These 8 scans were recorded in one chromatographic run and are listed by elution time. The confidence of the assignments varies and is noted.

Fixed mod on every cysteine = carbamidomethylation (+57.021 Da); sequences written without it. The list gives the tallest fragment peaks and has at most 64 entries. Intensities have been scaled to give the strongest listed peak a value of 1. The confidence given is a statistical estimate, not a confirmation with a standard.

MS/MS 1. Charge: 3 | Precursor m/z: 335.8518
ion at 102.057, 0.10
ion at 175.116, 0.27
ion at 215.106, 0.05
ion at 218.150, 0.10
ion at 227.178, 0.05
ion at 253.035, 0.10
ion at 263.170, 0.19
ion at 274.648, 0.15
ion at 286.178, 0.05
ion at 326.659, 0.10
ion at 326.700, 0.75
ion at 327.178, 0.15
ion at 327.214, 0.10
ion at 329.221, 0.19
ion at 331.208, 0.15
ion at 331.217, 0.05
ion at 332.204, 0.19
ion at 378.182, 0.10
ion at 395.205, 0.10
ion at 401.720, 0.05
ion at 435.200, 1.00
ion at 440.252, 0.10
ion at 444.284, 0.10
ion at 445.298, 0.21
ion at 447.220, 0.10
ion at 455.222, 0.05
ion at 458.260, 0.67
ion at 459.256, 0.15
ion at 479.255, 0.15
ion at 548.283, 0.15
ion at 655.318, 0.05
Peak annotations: 102.057 (immonium E) | 218.150 (y2+) | 274.648 (y5++) | 286.178 (b5++) | 329.221 (b3+) | 378.182 (y3+) | 435.200 (y4+) | 440.252 (b4-H2O+) | 458.260 (b4+) | 459.256 (b4+ M+1) | 548.283 (y5+)
Call: KSLELGCAK, fairly high, 85%
Mods: only the fixed ones; Order not fixed by the main ion series: K1-L3, A8-K9

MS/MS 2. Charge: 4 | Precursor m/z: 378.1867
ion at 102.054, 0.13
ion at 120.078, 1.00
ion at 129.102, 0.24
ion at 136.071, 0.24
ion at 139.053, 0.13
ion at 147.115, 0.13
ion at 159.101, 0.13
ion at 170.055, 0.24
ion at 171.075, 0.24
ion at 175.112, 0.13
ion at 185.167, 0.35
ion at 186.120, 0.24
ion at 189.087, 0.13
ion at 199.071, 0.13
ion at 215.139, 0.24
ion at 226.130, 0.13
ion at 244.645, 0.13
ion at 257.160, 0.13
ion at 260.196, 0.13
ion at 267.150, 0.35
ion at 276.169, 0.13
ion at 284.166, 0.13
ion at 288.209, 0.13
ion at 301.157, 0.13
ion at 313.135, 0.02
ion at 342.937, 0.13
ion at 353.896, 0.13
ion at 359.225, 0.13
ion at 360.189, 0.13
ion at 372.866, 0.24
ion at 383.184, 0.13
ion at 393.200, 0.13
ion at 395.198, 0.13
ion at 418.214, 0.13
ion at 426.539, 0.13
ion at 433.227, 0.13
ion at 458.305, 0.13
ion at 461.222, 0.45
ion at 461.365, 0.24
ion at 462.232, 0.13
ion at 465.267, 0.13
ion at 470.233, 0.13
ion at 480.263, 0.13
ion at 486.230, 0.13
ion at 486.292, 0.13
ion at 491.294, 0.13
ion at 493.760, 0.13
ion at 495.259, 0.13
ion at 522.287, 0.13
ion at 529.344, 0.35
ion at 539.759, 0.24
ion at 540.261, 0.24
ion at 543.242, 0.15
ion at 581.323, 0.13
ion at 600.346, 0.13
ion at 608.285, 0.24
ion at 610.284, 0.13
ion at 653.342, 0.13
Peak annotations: -
Call: no confident match

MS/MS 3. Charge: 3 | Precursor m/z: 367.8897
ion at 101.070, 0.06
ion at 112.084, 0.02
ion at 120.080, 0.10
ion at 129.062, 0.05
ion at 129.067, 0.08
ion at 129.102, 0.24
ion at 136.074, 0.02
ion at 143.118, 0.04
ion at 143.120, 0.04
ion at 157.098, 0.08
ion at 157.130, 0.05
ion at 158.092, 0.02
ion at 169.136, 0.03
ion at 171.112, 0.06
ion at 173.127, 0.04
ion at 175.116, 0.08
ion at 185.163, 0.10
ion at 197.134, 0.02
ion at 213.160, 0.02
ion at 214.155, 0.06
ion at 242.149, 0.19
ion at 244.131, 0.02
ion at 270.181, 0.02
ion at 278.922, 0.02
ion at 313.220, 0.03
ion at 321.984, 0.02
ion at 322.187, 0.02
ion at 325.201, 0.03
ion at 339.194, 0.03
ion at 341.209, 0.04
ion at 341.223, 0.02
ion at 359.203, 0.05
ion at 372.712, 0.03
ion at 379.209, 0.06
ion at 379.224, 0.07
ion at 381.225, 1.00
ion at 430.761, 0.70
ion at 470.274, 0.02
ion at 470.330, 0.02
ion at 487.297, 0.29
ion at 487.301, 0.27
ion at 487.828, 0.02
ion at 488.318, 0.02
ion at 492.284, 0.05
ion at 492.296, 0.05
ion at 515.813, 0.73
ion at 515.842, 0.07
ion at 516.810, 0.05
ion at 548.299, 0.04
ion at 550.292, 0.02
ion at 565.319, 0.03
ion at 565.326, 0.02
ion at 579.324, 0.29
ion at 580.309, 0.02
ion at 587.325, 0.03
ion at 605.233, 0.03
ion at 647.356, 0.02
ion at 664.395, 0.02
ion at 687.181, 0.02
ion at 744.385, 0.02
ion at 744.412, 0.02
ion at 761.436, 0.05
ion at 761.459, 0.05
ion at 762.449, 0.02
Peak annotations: 101.070 (a2+) | 112.084 (immonium R-NH3) | 120.080 (immonium F) | 129.067 (b2+) | 143.118 (int GI-CO) | 158.092 (y1-NH3+) | 171.112 (int GI) | 175.116 (y1+) | 185.163 (int IV-CO) | 213.160 (int IV) | 214.155 (a3+) | 242.149 (b3+) | 270.181 (int GIV) | 313.220 (a4+) | 325.201 (y8+++) | 341.223 (b4+) | 372.712 (y6-NH3++) | 381.225 (y6++) | 430.761 (y7++) | 487.301 (y8++) | 515.813 (y9++) | 548.299 (y4-NH3+) | 565.319 (y4+) | 587.325 (int PVSFR) | 647.356 (y5-NH3+) | 664.395 (y5+) | 744.412 (y6-NH3+) | 761.436 (y6+) | 762.449 (y6+ M+1)
Call: AGIVPVSFRR, low, 50%; or AGIVPVAYRR, low, 45%
Different peptides fit this precursor.

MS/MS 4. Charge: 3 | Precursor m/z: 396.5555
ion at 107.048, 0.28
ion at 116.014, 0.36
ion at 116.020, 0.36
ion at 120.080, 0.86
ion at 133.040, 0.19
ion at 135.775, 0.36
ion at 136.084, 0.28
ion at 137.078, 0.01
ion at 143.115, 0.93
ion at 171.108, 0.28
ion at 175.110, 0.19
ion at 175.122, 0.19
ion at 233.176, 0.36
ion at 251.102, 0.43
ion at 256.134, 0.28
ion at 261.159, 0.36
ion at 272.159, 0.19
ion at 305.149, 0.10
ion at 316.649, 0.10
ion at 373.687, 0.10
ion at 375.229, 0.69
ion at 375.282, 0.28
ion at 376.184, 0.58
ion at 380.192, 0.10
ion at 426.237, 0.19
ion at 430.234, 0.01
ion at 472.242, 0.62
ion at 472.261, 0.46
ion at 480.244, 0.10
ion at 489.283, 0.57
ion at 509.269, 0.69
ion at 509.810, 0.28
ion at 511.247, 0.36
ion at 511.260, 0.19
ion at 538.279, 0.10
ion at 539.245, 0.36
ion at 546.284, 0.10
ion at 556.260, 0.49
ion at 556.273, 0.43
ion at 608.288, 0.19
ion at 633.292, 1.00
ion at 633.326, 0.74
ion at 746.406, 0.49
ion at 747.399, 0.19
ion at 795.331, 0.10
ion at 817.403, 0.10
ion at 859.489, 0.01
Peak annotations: 120.080 (immonium F) | 143.115 (a2+) | 171.108 (b2+) | 175.122 (y1+) | 272.159 (int SAL) | 373.687 (y6++) | 430.234 (y7++) | 509.269 (y9++) | 546.284 (y4+) | 633.326 (y5+) | 746.406 (y6+) | 747.399 (y6+ M+1) | 859.489 (y7+)
Call: AVSALLSSFHR, fairly high, 85%
Mods: none; Order not fixed by the main ion series: A1-V2, S3-A4, S8-H10

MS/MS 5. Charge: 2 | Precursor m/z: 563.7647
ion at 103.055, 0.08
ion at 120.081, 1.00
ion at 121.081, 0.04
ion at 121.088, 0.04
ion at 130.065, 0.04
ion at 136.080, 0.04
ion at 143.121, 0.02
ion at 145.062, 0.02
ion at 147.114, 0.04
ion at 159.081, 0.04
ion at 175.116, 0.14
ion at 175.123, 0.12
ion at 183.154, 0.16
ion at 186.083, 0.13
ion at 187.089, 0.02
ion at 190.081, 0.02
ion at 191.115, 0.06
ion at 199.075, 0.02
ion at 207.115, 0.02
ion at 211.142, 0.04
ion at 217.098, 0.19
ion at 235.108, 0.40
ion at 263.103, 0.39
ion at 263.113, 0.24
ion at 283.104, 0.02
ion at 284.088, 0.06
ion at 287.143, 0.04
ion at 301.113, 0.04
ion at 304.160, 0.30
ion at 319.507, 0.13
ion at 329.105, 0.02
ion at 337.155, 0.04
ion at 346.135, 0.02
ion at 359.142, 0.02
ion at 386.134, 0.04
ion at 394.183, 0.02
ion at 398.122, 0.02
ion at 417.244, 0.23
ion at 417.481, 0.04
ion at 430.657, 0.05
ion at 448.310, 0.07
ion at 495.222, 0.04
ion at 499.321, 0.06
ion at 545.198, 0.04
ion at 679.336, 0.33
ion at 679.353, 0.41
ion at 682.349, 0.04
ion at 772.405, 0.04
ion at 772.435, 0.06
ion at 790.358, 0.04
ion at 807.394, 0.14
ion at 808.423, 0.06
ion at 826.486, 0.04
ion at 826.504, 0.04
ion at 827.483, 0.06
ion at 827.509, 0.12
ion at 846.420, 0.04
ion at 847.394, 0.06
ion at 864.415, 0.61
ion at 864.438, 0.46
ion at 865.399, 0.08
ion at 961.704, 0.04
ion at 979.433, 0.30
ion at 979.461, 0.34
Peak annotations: 120.081 (immonium F) | 121.088 (immonium F M+1) | 175.116 (y1+) | 186.083 (int GQ) | 187.089 (int GQ M+1) | 235.108 (a2+) | 263.103 (b2+) | 301.113 (int DGQ) | 304.160 (y2+) | 417.244 (y3+) | 545.198 (b5-H2O+) | 679.336 (y5+) | 807.394 (y6+) | 847.394 (y7-NH3+) | 864.415 (y7+) | 979.433 (y8+)
Call: FDGQDFLER, fairly high, 95%
Mods: none; Order not fixed by the main ion series: D5-F6

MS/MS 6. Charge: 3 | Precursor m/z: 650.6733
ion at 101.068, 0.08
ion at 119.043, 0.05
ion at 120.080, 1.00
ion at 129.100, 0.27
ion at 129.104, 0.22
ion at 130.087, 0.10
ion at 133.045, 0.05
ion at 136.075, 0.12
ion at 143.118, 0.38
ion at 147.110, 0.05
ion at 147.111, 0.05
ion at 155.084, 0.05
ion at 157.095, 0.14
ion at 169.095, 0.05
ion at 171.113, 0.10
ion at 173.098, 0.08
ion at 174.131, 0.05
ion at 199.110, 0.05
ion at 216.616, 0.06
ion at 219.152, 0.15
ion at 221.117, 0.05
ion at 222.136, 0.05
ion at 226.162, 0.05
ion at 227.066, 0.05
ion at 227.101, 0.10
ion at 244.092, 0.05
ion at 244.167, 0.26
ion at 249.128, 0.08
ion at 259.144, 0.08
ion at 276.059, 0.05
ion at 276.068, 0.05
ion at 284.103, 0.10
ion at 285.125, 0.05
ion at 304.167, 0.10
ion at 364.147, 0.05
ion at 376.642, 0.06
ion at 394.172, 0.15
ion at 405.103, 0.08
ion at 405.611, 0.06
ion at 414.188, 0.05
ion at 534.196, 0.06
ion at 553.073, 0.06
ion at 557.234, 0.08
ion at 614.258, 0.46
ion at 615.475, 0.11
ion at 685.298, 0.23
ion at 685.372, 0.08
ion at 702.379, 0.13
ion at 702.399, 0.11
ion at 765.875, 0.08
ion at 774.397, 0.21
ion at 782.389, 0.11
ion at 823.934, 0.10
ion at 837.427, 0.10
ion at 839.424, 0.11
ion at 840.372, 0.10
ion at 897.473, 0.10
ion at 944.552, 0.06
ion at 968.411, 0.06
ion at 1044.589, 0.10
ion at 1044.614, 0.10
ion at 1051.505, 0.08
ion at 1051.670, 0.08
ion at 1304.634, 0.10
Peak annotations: 120.080 (immonium F) | 129.104 (a2+) | 130.087 (y1-NH3+) | 133.045 (immonium C(cam)) | 147.111 (y1+) | 157.095 (b2+) | 244.167 (y2+) | 304.167 (b3+) | 405.103 (int CDE) | 685.372 (y6-NH3+) | 702.379 (y6+) | 765.875 (y13-NH3++) | 774.397 (y13++) | 823.934 (y14++) | 897.473 (y15++) | 1044.614 (y9+)
Call: GVFVCDEVTLKPDVFPK, fairly high, 90%
Mods: only the fixed ones; Order not fixed by the main ion series: G1-V2, C5-V8, T9-K11, P12-F15

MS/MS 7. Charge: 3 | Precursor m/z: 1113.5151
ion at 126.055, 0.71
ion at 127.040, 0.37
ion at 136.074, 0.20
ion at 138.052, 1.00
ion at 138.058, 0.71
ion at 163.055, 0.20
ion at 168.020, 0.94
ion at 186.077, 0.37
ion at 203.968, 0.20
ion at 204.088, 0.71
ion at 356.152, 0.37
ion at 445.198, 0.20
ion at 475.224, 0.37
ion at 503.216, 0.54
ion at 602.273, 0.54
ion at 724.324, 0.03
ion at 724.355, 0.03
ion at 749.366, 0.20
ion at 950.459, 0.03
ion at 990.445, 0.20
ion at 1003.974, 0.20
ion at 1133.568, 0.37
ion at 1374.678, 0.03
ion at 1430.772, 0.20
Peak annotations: -
Call: none found

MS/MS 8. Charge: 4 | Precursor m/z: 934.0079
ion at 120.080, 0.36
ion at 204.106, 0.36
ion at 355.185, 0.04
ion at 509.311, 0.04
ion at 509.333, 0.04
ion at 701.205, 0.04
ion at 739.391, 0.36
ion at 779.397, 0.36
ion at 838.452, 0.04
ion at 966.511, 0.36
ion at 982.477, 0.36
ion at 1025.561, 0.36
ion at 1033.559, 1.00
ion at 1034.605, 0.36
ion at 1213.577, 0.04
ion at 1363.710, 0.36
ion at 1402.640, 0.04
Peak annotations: 120.080 (immonium F) | 509.311 (int PPSVK) | 739.391 (b8+) | 779.397 (y16++) | 838.452 (b9+) | 966.511 (b10+) | 1033.559 (y21++) | 1363.710 (y14+)
Call: SPVPSVTAVQVENVLFPPSVKPPGSTNDLFLGGAGVR, low, 60%

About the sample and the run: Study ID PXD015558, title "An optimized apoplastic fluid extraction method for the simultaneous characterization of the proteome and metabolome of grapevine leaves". The sample originates from Vitis vinifera. Apoplastic fluid from vacuum-infiltrated leaves; proteins precipitated with ammonium acetate in methanol, separated by 1D gel into two fractions, in-gel trypsin digestion; nanoLC425 Eksigent coupled to a TripleTOF 6600, search against NCBI Vitis vinifera. Conditions of this sample: material: leaf apoplastic fluid; extract: apoplastic proteins, methanol/ammonium acetate precipitated, in-gel trypsin digest. Digested with trypsin. The measurements were made on TripleTOF 6600.